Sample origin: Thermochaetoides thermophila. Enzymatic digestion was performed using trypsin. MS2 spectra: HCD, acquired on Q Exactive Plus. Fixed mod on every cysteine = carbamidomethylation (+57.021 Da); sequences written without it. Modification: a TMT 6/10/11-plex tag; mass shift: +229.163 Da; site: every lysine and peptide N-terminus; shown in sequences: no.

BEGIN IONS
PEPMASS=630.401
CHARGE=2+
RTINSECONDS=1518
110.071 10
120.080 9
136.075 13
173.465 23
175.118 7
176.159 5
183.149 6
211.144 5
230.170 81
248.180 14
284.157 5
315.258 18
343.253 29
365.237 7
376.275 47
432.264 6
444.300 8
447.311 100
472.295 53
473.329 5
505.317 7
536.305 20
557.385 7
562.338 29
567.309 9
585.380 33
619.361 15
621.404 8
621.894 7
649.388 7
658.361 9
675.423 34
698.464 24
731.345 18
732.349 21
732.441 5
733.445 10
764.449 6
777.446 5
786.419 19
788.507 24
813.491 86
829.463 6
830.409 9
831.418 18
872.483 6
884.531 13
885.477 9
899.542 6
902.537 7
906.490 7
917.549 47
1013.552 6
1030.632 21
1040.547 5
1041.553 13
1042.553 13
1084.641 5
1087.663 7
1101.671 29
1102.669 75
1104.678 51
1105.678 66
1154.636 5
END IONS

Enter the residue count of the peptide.
A total of 7 residues.

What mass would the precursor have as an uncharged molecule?
That works out to 1258.787 Da: (m/z − 1.00728) × 2.

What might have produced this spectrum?
IEILDAK, 99%

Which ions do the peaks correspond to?
| m/z | ion |
|---|---|
| 230.17 | whole tag |
| 315.26 | a(1) |
| 343.25 | b(1) |
| 376.28 | y(1) |
| 444.30 | a(2) |
| 447.31 | y(2) |
| 472.30 | b(2) |
| 557.39 | a(3) |
| 562.34 | y(3) |
| 585.38 | b(3) |
| 621.89 | precursor-NH3(2+) |
| 675.42 | y(4) |
| 698.46 | b(4) |
| 788.51 | y(5) |
| 813.49 | b(5) |
| 884.53 | b(6) |
| 899.54 | y(6)-H2O |
| 917.55 | y(6) |

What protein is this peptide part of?
Methionine aminopeptidase (CTHT_0017810, G0S2M9, Chaetomium thermophilum), residues 79 to 85.

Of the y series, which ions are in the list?
y1, y2, y3, y4, y5 and y6.

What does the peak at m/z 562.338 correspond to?
m/z 562.338 corresponds to y(3), i.e. the last 3 residues (DAK), charge 1+.

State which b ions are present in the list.
b1, b2, b3, b4, b5 and b6.